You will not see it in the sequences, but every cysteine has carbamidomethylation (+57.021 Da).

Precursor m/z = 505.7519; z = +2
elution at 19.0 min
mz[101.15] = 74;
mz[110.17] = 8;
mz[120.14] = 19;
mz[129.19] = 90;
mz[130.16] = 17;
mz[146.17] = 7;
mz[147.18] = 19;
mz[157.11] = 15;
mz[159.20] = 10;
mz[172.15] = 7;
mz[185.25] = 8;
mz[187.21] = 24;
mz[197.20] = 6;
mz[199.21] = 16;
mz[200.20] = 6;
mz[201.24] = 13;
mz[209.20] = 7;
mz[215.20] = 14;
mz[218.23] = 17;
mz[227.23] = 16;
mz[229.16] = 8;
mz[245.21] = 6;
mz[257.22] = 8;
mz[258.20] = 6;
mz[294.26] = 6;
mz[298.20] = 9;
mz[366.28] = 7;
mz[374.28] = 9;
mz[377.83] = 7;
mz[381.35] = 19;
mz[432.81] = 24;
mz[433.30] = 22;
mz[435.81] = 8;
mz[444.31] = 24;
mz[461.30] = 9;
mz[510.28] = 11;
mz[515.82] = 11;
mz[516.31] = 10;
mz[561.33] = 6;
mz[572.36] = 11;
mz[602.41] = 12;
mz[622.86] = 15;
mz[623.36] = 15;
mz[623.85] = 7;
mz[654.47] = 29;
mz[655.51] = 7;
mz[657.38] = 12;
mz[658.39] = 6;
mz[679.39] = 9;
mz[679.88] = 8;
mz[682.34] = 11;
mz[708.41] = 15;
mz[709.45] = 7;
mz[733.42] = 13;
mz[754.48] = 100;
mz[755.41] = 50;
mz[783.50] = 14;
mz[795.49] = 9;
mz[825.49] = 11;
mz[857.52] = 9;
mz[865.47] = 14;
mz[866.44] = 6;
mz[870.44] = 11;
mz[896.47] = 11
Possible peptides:
* GAQPFESFK, probability 99%
Chemical formula: C47H67N11O14; Precursor mass error: +2.3 ppm; Explained intensity: 44%; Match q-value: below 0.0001; From protein: DSBA oxidoreductase (Nmar_1181, A9A5S2); Location: 248-256; Species: Nitrosopumilus maritimus
Marked peaks:
* 101.15 = a2
* 120.14 = F immonium
* 129.19 = b2
* 147.18 = y1
* 229.16 = a3
* 257.22 = b3
* 294.26 = y2
* 377.83 = y6(2+)
* 381.35 = y3
* 510.28 = y4
* 657.38 = y5
* 658.39 = y5 13C
* 754.48 = y6
* 755.41 = y6 13C
* 865.47 = y7-NH3
* 866.44 = y7-NH3 13C

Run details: Species sampled: Nitrosopumilus maritimus SCM1. Conditions of this sample: strain: SCM1; material: whole cells; medium: trace metal clean medium with 1 mM ammonia. For digestion, trypsin was used. Instrument of acquisition: Orbitrap Fusion. Low-resolution MS/MS; allow 0.5 m/z on fragment masses.